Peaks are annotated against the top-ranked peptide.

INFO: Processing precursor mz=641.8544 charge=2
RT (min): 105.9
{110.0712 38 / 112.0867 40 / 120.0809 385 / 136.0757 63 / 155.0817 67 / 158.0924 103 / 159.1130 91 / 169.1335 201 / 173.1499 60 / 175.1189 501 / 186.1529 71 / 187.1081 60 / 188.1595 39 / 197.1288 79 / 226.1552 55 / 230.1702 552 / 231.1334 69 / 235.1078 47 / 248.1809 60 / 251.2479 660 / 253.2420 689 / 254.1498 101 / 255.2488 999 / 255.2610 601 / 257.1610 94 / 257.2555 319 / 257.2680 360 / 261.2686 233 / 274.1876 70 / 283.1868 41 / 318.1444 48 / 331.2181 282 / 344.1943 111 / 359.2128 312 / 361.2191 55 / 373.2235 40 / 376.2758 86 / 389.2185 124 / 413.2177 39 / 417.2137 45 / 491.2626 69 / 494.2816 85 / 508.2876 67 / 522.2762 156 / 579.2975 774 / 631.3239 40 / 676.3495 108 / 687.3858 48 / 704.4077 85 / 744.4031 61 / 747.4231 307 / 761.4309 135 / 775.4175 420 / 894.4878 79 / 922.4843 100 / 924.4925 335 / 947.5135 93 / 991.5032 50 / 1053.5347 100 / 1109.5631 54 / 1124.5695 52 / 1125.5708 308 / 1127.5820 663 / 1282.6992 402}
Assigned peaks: 175.1189 [y1], 274.1876 [y2], 361.2191 [y3], 508.2876 [y4], 704.4077 [y6], 761.4309 [y7], 924.4925 [y8], 359.2128 [b1], 522.2762 [b2], 579.2975 [b3], 676.3495 [b4], 775.4175 [b5], 922.4843 [b6], 158.0924 [y1-NH3], 257.1610 [y2-NH3], 344.1943 [y3-NH3], 491.2626 [y4-NH3], 687.3858 [y6-NH3], 744.4031 [y7-NH3], 991.5032 [b7-H2O], 331.2181 [a1], 494.2816 [a2], 747.4231 [a5], 894.4878 [a6], 1282.6992 [precursor], 254.1498 [int(GPV)], 318.1444 [int(YGP)], 417.2137 [int(YGPV)], 112.0867 [R-NH3 immonium], 120.0809 [F immonium], 136.0757 [Y immonium], 230.1702 [whole tag]
Peptide matches: {"(tmt)-EYGPVFSVR": "99%"}
Calculated mass: 1281.6920 Da; Error: +1.7 ppm; Bonds covered: 8 of 8; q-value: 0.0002; From protein: Cytochrome P450, family 2, subfamily AD, polypeptide 3 (A0A3Q2DMK4); Position in protein: 65-73; Neutral mass: 1281.694 Da; Residues the ladder does not order: none

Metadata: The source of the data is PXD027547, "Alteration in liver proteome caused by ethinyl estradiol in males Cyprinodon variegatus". Organism of origin: Cyprinodon variegatus. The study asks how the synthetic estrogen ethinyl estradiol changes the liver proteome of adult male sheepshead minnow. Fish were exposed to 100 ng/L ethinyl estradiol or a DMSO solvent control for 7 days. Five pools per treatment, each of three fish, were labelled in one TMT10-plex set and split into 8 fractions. Sample conditions: run type: fraction series; material: liver; sex: male; TMT mix: 5 ethinyl estradiol 100 ng/L pools and 5 solvent control (DMSO) pools; time: 7 days exposure. Proteins were digested with trypsin. The measurements were made on LTQ Orbitrap Elite.